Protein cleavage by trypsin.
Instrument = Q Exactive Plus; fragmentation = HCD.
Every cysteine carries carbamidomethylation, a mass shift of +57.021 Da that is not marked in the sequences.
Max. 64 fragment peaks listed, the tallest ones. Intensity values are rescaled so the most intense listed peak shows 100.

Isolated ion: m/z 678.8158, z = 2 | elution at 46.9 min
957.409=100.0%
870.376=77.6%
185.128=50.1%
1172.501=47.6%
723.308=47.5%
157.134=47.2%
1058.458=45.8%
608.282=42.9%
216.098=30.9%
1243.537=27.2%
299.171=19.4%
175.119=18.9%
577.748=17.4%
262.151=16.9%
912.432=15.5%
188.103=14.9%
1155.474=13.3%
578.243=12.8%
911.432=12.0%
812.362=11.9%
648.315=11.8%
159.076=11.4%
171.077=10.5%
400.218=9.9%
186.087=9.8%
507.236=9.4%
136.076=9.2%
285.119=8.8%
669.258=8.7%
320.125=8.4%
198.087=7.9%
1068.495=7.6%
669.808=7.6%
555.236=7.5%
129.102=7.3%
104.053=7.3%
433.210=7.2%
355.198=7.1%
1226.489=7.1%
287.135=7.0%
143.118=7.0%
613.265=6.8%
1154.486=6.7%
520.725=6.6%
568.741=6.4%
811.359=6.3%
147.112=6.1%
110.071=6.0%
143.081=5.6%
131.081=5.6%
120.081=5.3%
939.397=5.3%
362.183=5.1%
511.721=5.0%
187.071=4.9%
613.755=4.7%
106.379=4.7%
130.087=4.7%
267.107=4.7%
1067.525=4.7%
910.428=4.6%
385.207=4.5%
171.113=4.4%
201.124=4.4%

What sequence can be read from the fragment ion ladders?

At charge 2+, a precursor m/z of 678.8158 gives a neutral mass of 1355.617 Da.

Take water plus a proton (19.018) as the start and read the y series from the C-terminus:
y1 175.119: +156.101 = R
y2 262.151: +87.032 = S
y4 507.236: +245.085 = a gap that could be M + N
y5 608.282: +101.046 = T
y6 723.308: +115.026 = D
y7 870.376: +147.068 = F
y8 957.409: +87.033 = S
y9 1058.458: +101.049 = T
y10 1172.501: +114.043 = N
y11 1243.537: +71.036 = A
The gap from the last y ion to the whole peptide (MH+) is 113.09, which corresponds to L/I

Here is the b series, read from the N-terminus and starting from a proton (1.007):
b2 185.128: +184.121 = a gap that could be A + L/I
b3 299.171: +114.043 = N
b4 400.218: +101.047 = T

Putting the steps together: LANTSFDT[245.085 Da]SR. This is not a full sequence. Leu and Ile weigh the same, so both are written L.

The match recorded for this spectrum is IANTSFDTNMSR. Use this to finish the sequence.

Gap 245.085 -> NM (245.083)
The peptide's calculated mass is 1355.614 Da.

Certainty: 99%
Peak identities: 957.41 y8 | 870.38 y7 | 185.13 b2 | 1172.50 y10 | 723.31 y6 | 157.13 a2 | 1058.46 y9 | 608.28 y5 | 216.10 int NT | 1243.54 y11 | 299.17 b3 | 175.12 y1 | 577.75 y10-18^2+ | 262.15 y2 | 188.10 int NT-28 | 1155.47 y10-17 | 578.24 y10-17^2+ | 400.22 b4 | 186.09 int AN | 507.24 y4 | 198.09 int NT-18 | 669.81 prec-18^2+ | 104.05 imm M | 287.14 int ANT | 613.27 y11-18^2+ | 1154.49 y10-18 | 520.73 y9-18^2+ | 120.08 imm F | 939.40 y8-18 | 613.76 y11-17^2+